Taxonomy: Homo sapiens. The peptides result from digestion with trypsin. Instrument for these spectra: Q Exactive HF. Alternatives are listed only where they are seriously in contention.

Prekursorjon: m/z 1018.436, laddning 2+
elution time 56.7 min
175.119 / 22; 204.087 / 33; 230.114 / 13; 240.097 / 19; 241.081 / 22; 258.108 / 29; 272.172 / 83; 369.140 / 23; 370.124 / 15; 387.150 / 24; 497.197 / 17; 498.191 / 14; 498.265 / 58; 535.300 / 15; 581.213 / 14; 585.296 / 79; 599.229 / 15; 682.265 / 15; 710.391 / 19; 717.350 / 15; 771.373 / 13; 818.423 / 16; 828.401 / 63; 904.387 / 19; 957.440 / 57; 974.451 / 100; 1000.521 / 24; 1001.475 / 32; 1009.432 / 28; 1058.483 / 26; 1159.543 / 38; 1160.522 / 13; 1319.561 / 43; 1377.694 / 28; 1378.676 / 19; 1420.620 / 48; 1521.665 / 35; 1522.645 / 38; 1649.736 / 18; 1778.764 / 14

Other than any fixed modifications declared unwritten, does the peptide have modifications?
Yes, it is modified: carbamidomethylation on C7.

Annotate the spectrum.
y1 = 175.119 | y2 = 272.172 | y4 = 498.265 | y5 = 585.296 | y6 = 771.373 | y7 = 828.401 | y8 = 957.440 | y9 = 1058.483 | y10 = 1159.543 | y11 = 1319.561 | y12 = 1420.620 | y13 = 1521.665 | y14 = 1649.736 | y15 = 1778.764 | b2 = 258.108 | b3 = 387.150 | b2-H2O = 240.097 | b2-NH3 = 241.081 | b3-H2O = 369.140 | b3-NH3 = 370.124 | b4-H2O = 497.197 | b4-NH3 = 498.191 | b5-NH3 = 599.229 | a2 = 230.114 | parent-H2O++ = 1009.432

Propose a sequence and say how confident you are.
#1 QEEQTTC(+57.02)TTEGWSPEPR (confidence 99%)

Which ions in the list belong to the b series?
b2 and b3.

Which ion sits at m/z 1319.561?
The peak at m/z 1319.561 belongs to y11, i.e. the last 11 residues (CTTEGWSPEPR), charge 1+.

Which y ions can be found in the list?
y1, y2, y4, y5, y6, y7, y8, y9, y10, y11, y12, y13, y14 and y15.